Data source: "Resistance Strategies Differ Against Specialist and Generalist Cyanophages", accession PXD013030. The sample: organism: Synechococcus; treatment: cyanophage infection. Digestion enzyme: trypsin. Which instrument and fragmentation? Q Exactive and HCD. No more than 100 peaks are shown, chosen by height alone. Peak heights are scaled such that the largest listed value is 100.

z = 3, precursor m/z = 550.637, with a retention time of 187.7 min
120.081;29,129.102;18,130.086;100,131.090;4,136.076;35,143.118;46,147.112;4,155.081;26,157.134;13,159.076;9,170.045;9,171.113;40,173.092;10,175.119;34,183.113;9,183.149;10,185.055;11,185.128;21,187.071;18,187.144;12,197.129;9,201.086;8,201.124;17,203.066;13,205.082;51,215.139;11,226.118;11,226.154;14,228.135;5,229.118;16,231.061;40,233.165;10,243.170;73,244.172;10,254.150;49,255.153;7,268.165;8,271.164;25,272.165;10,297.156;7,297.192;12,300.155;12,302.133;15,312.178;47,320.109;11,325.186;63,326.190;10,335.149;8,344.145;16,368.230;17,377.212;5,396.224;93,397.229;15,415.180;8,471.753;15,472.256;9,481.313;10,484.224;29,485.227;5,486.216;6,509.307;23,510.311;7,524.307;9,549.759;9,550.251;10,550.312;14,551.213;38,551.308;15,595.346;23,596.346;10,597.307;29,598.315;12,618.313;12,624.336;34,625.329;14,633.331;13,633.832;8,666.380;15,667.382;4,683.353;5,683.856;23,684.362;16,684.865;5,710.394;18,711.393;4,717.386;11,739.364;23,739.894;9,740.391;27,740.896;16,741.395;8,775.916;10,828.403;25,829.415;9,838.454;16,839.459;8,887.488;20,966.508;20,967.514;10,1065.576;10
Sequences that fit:
1. VAITAEVQQLLGDHR [0.50]
2. VALTAEVQQLLGDHR [0.50]
The sequence fits with Ile and with Leu.
Peak identities under the best match: 143.118 -> a2, 171.113 -> b2, 175.119 -> y1, 300.155 -> internal-AEV, 302.133 -> internal-TAE, 312.178 -> y2, 484.224 -> y4, 485.227 -> internal-EVQQ, 597.307 -> y5, 598.315 -> y5 isotope, 633.331 -> y11^2+, 633.832 -> y11^2+ isotope, 666.380 -> b7-18, 667.382 -> b7-18 isotope, 683.856 -> y12^2+, 684.362 -> y12^2+ isotope, 684.865 -> y12^2+ 2nd isotope, 710.394 -> y6, 711.393 -> y6 isotope, 740.391 -> y13^2+, 740.896 -> y13^2+ isotope, 741.395 -> y13^2+ 2nd isotope, 775.916 -> y14^2+, 838.454 -> y7, 839.459 -> y7 isotope, 966.508 -> y8, 967.514 -> y8 isotope, 1065.576 -> y9